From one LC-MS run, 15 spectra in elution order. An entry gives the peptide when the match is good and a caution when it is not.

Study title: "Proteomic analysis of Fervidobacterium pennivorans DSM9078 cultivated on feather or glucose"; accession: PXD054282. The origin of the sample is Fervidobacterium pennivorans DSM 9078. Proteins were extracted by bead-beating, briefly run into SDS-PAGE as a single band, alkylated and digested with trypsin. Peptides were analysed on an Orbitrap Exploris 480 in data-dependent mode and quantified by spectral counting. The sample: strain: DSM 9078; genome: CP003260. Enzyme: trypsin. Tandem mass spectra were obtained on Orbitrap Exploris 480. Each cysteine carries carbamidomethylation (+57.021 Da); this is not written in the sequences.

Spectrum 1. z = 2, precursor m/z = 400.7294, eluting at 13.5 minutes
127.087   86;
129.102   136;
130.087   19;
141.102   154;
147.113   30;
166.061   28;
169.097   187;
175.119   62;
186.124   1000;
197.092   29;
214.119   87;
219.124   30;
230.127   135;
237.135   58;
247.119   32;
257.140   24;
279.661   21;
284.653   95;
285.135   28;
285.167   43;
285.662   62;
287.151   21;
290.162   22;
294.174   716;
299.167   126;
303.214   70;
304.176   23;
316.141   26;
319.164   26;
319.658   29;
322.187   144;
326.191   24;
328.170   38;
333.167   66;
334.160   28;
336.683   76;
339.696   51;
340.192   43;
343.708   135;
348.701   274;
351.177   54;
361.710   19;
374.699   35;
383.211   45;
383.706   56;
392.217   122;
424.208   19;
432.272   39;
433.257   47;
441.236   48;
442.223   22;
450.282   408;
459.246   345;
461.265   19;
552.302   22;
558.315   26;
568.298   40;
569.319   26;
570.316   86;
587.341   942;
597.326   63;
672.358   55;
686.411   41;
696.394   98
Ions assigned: none
Putative IDs: none found

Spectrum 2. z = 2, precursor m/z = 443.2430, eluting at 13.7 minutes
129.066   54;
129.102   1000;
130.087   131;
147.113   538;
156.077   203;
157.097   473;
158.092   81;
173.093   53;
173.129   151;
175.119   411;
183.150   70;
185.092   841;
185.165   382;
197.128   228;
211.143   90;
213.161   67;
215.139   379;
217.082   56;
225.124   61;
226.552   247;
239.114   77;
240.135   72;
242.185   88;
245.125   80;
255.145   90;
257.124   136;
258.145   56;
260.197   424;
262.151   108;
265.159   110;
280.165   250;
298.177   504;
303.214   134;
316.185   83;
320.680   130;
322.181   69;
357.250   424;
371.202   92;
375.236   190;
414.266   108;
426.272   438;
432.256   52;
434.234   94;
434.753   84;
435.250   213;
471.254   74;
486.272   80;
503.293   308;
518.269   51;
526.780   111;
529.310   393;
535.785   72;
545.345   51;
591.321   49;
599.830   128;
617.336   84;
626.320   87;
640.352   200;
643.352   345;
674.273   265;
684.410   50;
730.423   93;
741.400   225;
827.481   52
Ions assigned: 158.092 y(1)-NH3; 175.119 y(1); 215.139 a(2); 225.124 b(2)-H2O; 265.159 y(4)++; 303.214 y(2); 322.181 y(5)++; 432.256 y(3); 434.234 prec-H2O++; 529.310 y(4); 626.320 y(5)-NH3; 643.352 y(5)
Putative IDs:
#1 EINPEKR: 85%
Elemental formula: C37H64N12O13
Theoretical neutral mass: 884.4716 Da
Probable second peptide in the scan: KKESITHQISR/3 at m/z 442.92, with 262.151 y(2); 375.236 y(3); 503.293 y(4); 640.352 y(5); 741.400 y(6)

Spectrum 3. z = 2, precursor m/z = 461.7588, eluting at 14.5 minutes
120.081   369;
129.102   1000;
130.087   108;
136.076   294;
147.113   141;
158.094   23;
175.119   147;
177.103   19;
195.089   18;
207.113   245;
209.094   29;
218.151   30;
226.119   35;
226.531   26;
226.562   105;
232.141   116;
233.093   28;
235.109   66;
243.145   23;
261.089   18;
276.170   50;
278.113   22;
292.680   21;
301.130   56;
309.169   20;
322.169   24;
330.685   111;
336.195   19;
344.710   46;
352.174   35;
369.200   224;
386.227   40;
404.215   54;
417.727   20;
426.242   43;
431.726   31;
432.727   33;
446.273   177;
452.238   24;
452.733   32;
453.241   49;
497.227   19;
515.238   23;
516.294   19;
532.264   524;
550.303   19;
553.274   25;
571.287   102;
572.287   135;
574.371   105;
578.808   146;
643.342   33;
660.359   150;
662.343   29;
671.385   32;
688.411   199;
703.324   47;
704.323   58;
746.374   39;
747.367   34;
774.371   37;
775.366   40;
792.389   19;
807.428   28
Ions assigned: 136.076 imm. Y; 158.094 y(1)-NH3; 175.119 y(1); 207.113 a(2); 235.109 b(2); 336.195 y(6)-NH3++; 344.710 y(6)++; 417.727 y(7)-NH3++; 426.242 y(7)++; 446.273 y(4); 453.241 prec-NH3++; 574.371 y(5); 671.385 y(6)-NH3; 688.411 y(6)
Putative IDs:
#1 AYNKGTLR: 85%
Elemental formula: C40H67N13O12
Theoretical neutral mass: 921.5032 Da
Probable second peptide in the scan: GGFKYHGR/2 at m/z 461.24, with 232.141 y(2); 369.200 y(3); 532.264 y(4); 660.359 y(5); 807.428 y(6)

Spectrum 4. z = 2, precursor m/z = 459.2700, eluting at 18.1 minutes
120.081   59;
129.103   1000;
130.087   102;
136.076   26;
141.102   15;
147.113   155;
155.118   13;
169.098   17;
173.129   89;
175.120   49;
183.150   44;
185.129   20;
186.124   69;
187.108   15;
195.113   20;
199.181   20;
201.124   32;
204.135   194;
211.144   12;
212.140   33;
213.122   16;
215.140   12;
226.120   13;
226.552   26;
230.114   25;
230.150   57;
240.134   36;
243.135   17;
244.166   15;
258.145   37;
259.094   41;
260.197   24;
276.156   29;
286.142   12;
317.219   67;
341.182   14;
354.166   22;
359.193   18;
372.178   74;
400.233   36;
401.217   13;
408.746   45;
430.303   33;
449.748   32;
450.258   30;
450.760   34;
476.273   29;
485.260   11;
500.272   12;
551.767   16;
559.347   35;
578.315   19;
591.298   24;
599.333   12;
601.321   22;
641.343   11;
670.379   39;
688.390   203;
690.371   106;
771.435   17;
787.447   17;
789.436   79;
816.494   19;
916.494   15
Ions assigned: 129.103 y(1)-H2O; 130.087 y(1)-NH3; 147.113 y(1); 186.124 y(2)-H2O; 187.108 y(2)-NH3; 204.135 y(2); 212.140 b(2)-H2O; 213.122 b(2)-NH3; 230.150 b(2); 317.219 y(3); 341.182 b(3)-H2O; 354.166 int(EEL-H2O); 359.193 b(3); 372.178 int(EEL); 400.233 y(7)-NH3++; 408.746 y(7)++; 430.303 y(4); 450.760 prec-NH3++; 485.260 int(EELI); 500.272 int(KEEL); 559.347 y(5); 601.321 b(5); 670.379 y(6)-H2O; 688.390 y(6)
Putative IDs:
#1 TKEELIGK: 99%
Elemental formula: C40H72N10O14
Theoretical neutral mass: 916.5229 Da

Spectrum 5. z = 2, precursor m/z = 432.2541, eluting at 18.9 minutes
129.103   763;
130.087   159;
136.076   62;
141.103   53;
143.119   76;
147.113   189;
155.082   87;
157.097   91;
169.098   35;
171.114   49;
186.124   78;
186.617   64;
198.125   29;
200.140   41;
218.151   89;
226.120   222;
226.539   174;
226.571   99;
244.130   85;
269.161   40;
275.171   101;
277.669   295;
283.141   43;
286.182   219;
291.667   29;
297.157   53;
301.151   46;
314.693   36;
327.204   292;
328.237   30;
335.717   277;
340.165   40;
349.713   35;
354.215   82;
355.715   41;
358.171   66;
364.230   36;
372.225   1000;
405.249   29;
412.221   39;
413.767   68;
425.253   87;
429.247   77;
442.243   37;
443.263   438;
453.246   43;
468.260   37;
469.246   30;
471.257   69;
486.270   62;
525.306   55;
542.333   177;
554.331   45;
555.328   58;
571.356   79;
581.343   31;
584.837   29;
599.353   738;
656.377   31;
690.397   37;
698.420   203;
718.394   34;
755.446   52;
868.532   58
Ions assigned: none
Putative IDs: unknown

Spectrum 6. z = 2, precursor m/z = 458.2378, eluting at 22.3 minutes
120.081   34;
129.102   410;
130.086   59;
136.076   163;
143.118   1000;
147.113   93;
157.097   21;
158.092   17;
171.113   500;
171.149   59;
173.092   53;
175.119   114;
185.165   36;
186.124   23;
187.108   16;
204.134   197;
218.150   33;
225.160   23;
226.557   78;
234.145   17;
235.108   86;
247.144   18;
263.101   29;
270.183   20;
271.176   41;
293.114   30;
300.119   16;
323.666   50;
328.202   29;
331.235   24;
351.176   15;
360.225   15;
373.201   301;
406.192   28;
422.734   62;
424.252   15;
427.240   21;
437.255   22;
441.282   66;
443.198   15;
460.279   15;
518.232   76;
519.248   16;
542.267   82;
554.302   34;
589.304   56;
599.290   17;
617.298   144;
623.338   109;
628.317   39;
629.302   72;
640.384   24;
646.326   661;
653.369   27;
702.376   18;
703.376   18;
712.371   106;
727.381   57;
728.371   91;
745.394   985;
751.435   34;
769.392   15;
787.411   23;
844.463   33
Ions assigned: 120.081 imm. F; 129.102 y(1)-H2O; 130.086 y(1)-NH3; 147.113 y(1); 186.124 y(2)-H2O; 187.108 y(2)-NH3; 204.134 y(2); 235.108 a(2); 263.101 b(2); 360.225 y(4); 554.302 y(6); 653.369 y(7)
Putative IDs:
#1 DFVGHGVGK: 75%
Probable second peptide in the scan: YKYELAK/2 at m/z 457.75, with 218.150 y(2); 331.235 y(3); 460.279 y(4); 623.338 y(5); 751.435 y(6)

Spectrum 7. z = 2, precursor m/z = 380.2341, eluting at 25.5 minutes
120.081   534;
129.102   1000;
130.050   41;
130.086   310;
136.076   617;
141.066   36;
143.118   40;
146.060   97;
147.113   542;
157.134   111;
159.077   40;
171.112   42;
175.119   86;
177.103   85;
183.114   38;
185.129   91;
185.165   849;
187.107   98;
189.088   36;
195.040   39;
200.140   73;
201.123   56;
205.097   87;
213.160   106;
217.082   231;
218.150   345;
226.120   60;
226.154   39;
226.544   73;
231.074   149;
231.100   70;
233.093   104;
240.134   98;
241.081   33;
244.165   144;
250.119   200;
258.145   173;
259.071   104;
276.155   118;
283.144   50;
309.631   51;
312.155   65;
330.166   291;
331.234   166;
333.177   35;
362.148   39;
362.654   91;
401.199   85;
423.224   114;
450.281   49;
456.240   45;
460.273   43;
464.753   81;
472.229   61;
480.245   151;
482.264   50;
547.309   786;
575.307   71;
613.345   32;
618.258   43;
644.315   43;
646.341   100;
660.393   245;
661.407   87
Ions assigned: 129.102 y(1)-H2O; 130.086 y(1)-NH3; 147.113 y(1); 185.165 a(2); 200.140 y(2)-H2O; 201.123 y(2)-NH3; 213.160 b(2); 218.150 y(2); 312.155 int(ESL-H2O); 330.166 int(ESL); 331.234 y(3); 547.309 y(5)
Putative IDs:
#1 IVESLAK: 50%
#2 VLSEALK: 5%
More than one peptide fits the precursor and some of the fragments.

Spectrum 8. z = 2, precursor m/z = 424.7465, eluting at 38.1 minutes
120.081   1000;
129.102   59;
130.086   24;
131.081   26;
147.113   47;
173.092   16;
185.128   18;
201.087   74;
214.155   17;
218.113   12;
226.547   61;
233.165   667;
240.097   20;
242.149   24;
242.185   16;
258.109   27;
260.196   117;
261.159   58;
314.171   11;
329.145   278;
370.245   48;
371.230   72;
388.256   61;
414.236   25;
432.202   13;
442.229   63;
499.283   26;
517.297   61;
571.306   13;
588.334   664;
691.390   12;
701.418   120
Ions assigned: 120.081 imm. F; 129.102 y(1)-H2O; 130.086 y(1)-NH3; 147.113 y(1); 173.092 int(AE-CO); 185.128 int(IA); 201.087 int(AE); 214.155 int(QL-CO); 233.165 a(2); 240.097 int(EQ-H2O); 242.149 int(QL); 242.185 y(2)-H2O; 258.109 int(EQ); 260.196 y(2); 261.159 b(2); 314.171 int(IAE); 329.145 int(AEQ); 370.245 y(3)-H2O; 371.230 y(3)-NH3; 388.256 y(3); 442.229 int(IAEQ); 499.283 y(4)-H2O; 517.297 y(4); 571.306 y(5)-NH3; 588.334 y(5); 701.418 y(6)
Putative IDs:
#1 FIAEQLK: 98%
Elemental formula: C40H65N9O11
Theoretical neutral mass: 847.4804 Da

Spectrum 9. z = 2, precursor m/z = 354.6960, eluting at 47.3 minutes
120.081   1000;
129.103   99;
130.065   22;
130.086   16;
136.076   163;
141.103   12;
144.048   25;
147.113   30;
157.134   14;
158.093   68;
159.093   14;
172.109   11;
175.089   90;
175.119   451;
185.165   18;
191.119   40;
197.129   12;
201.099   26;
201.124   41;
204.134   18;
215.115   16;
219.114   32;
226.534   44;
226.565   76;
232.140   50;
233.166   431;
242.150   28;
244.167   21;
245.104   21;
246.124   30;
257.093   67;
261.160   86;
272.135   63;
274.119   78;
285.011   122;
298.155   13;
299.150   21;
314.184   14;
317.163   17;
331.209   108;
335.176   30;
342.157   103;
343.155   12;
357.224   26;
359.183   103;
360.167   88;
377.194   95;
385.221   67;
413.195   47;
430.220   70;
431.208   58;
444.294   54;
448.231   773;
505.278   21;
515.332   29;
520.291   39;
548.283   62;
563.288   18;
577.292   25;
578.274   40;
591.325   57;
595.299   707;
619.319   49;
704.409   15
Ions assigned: none
Putative IDs: unidentified

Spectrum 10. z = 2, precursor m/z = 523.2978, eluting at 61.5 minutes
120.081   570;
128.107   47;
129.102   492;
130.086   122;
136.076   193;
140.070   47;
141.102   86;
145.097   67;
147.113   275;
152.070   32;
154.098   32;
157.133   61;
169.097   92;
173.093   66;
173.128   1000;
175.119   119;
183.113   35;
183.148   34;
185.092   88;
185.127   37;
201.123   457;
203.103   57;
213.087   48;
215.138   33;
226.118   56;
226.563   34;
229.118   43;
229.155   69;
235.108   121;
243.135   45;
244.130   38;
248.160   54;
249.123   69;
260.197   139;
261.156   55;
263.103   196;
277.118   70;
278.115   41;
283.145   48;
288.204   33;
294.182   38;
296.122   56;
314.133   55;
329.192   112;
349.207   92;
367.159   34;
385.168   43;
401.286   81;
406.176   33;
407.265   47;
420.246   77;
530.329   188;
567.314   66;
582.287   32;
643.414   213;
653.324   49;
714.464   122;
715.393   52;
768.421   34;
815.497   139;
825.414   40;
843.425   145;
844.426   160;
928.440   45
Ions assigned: 175.119 y(1); 203.103 a(2); 213.087 b(2)-H2O; 288.204 y(2); 314.133 b(3)-H2O; 385.168 b(4)-H2O; 401.286 y(3); 530.329 y(4); 643.414 y(5); 815.497 y(7)
Putative IDs:
#1 ETTALEILR: 99%
Elemental formula: C45H80N12O16
Theoretical neutral mass: 1044.5815 Da
Probable second peptide in the scan: SIEFFATTK/2 at m/z 522.27, with 147.113 y(1); 201.123 b(2); 248.160 y(2); 349.207 y(3); 420.246 y(4); 567.314 y(5); 843.425 y(7)

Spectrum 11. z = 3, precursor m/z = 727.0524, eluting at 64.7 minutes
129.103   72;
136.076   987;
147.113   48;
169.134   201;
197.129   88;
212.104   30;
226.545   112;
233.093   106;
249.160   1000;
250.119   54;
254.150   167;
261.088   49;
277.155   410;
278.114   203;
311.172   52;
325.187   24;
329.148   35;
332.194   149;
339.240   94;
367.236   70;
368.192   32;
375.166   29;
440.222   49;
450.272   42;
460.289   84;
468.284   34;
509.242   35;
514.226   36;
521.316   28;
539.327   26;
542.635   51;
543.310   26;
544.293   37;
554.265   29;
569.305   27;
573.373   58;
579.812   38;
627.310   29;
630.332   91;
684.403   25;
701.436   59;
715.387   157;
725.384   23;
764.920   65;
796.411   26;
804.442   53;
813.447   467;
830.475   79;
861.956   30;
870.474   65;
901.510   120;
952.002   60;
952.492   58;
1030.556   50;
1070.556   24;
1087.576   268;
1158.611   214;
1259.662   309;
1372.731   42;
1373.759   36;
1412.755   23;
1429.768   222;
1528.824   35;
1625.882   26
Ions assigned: none
Putative IDs: no peptide assigned

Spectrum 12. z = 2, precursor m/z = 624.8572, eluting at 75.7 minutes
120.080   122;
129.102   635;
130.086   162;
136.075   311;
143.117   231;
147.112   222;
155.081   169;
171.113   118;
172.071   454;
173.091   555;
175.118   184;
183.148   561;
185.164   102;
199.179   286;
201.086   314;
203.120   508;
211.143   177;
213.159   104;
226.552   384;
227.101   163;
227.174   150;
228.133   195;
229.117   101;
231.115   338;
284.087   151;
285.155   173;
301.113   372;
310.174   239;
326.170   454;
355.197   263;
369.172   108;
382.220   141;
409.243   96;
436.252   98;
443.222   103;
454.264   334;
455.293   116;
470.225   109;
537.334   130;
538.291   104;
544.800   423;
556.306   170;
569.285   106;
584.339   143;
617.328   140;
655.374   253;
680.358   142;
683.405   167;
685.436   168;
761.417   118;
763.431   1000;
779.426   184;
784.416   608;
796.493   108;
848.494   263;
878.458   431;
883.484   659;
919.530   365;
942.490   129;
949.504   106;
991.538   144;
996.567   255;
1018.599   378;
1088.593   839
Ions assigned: 136.075 imm. Y; 175.118 y(1); 203.120 a(2); 231.115 b(2); 685.436 y(6); 848.494 y(7); 919.530 y(8); 1018.599 y(9)
Putative IDs:
#1 MVVAYGNILIR: 75%

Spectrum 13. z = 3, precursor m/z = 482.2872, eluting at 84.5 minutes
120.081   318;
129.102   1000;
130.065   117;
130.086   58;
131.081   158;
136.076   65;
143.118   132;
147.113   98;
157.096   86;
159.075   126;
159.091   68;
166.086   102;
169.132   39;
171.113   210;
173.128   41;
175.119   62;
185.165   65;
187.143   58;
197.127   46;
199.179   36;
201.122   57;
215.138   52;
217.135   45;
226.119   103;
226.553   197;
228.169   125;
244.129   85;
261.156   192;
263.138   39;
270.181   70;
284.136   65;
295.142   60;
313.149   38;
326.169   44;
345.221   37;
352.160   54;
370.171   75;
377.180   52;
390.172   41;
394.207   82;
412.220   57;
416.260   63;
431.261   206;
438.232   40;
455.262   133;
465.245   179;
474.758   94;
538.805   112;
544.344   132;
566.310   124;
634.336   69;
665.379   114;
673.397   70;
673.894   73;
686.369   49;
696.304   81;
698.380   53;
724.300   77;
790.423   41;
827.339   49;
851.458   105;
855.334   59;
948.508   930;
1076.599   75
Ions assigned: none
Putative IDs: unassigned

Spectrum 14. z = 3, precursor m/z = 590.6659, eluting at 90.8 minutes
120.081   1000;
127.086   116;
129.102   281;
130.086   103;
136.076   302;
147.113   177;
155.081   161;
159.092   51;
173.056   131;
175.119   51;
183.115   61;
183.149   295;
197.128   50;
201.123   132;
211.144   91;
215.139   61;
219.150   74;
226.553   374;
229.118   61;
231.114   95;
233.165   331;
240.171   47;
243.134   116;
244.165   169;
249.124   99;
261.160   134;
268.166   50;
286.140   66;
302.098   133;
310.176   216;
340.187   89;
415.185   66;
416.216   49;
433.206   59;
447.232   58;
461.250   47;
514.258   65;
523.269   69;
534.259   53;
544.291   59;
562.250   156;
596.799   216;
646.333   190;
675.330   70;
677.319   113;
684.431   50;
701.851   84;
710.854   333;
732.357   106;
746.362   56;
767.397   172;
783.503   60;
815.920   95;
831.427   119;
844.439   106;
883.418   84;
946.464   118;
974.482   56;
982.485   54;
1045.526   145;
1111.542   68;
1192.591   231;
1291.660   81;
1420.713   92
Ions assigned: 120.081 imm. F; 129.102 y(1)-H2O; 130.086 y(1)-NH3; 136.076 imm. Y; 147.113 y(1); 244.165 y(2); 249.124 a(2); 684.431 y(6); 783.503 y(7)
Putative IDs:
#1 EFSPYLHIVIVDLPK: 75%

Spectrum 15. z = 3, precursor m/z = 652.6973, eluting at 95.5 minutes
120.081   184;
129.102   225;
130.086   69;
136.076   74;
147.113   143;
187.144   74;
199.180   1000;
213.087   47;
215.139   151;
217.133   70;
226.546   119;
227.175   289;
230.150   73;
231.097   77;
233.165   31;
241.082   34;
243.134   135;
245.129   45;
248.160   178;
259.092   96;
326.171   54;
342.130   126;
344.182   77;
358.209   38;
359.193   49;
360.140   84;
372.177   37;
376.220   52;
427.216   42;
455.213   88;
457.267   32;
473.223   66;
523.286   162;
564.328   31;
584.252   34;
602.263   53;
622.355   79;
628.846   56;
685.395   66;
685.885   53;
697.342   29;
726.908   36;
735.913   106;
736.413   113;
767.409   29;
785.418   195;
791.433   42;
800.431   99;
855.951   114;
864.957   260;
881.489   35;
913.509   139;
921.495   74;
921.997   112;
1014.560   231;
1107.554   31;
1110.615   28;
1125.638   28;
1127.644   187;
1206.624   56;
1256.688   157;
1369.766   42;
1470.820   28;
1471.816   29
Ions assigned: none
Putative IDs: unidentified
A peptide near this m/z would explain some peaks: LLEETLELTKYVFQTK/3 at m/z 652.36, with 147.113 y(1); 227.175 b(2); 248.160 y(2); 376.220 y(3); 523.286 y(4); 622.355 y(5); 785.418 y(6); 913.509 y(7); 1014.560 y(8); 1127.644 y(9); 1256.688 y(10); 1369.766 y(11); 1470.820 y(12)